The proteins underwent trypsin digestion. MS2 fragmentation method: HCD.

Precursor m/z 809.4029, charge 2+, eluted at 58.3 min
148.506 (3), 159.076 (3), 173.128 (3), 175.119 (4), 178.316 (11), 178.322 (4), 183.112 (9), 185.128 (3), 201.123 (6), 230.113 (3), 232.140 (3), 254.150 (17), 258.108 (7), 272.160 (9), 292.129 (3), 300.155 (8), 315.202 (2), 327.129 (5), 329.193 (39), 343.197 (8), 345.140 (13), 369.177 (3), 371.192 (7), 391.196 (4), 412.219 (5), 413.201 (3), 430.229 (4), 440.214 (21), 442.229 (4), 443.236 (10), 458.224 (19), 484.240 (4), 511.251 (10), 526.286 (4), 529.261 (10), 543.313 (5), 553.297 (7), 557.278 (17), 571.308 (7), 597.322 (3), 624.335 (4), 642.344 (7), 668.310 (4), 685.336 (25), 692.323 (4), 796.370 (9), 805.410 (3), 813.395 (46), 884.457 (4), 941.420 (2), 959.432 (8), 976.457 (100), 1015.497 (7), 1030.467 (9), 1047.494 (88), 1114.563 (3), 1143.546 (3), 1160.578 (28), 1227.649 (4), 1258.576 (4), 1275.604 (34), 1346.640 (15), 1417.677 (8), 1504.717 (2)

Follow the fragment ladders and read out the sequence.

Precursor m/z 809.4029, charge 2+, neutral mass 1616.791 Da.

y series, read from the C-terminus, beginning at water plus a proton (19.018):
y1 175.119: +156.101 = R
y2 232.140: +57.021 = G
y3 329.193: +97.053 = P
y4 443.236: +114.043 = N
y5 557.278: +114.042 = N
y6 685.336: +128.058 = Q
y7 813.395: +128.059 = Q
y8 976.457: +163.062 = Y
y9 1047.494: +71.037 = A
y10 1160.578: +113.084 = L/I
y11 1275.604: +115.026 = D
y12 1346.640: +71.036 = A
y13 1417.677: +71.037 = A
y14 1504.717: +87.040 = S
Spacing between the final y ion and MH+: 113.08 = L/I

With a proton (1.007) as the starting point, the b ladder from the N-terminus reads:
b2 201.123: +200.116 = possibly L/I + S, or T + V
b3 272.160: +71.037 = A
b4 343.197: +71.037 = A
b5 458.224: +115.027 = D
b6 571.308: +113.084 = L/I
b7 642.344: +71.036 = A
b8 805.410: +163.066 = Y

The match is the peptide LSAADLAYQQNNPGR. Its calculated mass is 1616.791 Da. The mass differences alone cannot distinguish L from I.

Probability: 0.99
Identified fragments: 175.119 y1+; 232.140 y2+; 329.193 y3+; 443.236 y4+; 557.278 y5+; 685.336 y6+; 813.395 y7+; 976.457 y8+; 1047.494 y9+; 1160.578 y10+; 1275.604 y11+; 1346.640 y12+; 1417.677 y13+; 1504.717 y14+; 201.123 b2+; 272.160 b3+; 343.197 b4+; 458.224 b5+; 571.308 b6+; 642.344 b7+; 805.410 b8+; 668.310 y6-NH3+; 796.370 y7-NH3+; 959.432 y8-NH3+; 1030.467 y9-NH3+; 1143.546 y10-NH3+; 1258.576 y11-NH3+; 183.112 b2-H2O+; 254.150 b3-H2O+; 440.214 b5-H2O+; 553.297 b6-H2O+; 624.335 b7-H2O+; 173.128 a2+; 315.202 a4+; 430.229 a5+; 543.313 a6+; 159.076 int SA; 185.128 int LA; 230.113 int SAA; 258.108 int AAD; 292.129 int YQ; 300.155 int ADL; 345.140 int SAAD; 371.192 int AADL